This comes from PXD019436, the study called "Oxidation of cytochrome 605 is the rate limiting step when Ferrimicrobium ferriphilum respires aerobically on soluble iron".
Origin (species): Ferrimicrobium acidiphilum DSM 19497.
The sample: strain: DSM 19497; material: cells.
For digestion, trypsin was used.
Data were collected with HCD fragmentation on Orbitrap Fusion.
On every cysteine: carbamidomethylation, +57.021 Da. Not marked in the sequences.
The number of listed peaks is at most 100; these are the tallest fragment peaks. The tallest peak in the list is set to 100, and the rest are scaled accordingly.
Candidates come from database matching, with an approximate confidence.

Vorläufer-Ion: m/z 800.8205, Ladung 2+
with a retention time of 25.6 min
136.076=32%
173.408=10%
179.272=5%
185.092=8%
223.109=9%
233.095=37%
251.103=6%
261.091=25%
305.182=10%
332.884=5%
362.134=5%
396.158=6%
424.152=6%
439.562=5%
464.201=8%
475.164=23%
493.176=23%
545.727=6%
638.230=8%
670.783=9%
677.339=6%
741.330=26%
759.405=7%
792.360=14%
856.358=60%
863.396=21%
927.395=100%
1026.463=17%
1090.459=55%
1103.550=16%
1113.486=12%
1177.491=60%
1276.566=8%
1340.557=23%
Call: EMYSYADGMTM[+15.9949]SAK
Confidence: 0.50
Other candidates: EMYSYADGM[+15.9949]TMSAK, probability 0.45
Too few site-determining ions to place the modification firmly.
Measured neutral mass: 1599.626 Da
Assignments (top candidate): 136.076: imm Y | 223.109: int. YS-CO | 233.095: a2 | 251.103: int. YS | 261.091: b2 | 305.182: y3 | 396.158: a3 | 424.152: b3 | 464.201: y9++ | 493.176: b4-H2O | 670.783: y12++ | 741.330: y7 | 792.360: y8-CH4SO | 856.358: y8 | 863.396: y9-CH4SO | 927.395: y9 | 1026.463: y10-CH4SO | 1090.459: y10 | 1113.486: y11-CH4SO | 1177.491: y11 | 1340.557: y12